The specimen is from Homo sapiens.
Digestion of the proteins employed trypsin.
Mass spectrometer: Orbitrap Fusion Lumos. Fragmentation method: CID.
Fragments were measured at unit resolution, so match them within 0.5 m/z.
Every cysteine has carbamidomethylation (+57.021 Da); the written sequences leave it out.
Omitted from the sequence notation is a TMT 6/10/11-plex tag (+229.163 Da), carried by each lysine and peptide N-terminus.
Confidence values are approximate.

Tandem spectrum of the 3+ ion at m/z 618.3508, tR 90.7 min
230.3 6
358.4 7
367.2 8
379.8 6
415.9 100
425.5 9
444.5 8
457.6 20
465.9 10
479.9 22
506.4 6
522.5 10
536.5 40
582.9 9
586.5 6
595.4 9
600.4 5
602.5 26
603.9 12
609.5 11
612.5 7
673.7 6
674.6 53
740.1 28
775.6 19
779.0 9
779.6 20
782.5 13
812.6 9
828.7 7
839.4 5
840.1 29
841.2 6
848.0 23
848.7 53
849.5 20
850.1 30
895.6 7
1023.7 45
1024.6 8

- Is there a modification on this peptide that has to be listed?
  No, none to report.

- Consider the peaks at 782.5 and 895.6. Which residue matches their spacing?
  The gap equals 113.1 and corresponds to leucine or isoleucine (L/I), which has a residue mass of 113.1.

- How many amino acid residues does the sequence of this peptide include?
  12 residues long.

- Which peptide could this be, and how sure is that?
  1) KQDGALYLMAER (0.99)

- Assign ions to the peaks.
  415.9: b3++, 444.5: b4++, 479.9: b5++, 506.4: y4, 536.5: b6++, 612.5: parent-H2O+++, 674.6: b8++, 740.1: b9++, 775.6: b10++, 782.5: y6, 812.6: b3-H2O, 840.1: b11++, 895.6: y7, 1023.7: y9, 1024.6: y9 M+1

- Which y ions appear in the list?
  y4, y6, y7 and y9.

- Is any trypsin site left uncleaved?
  1; cleavage was missed after K1.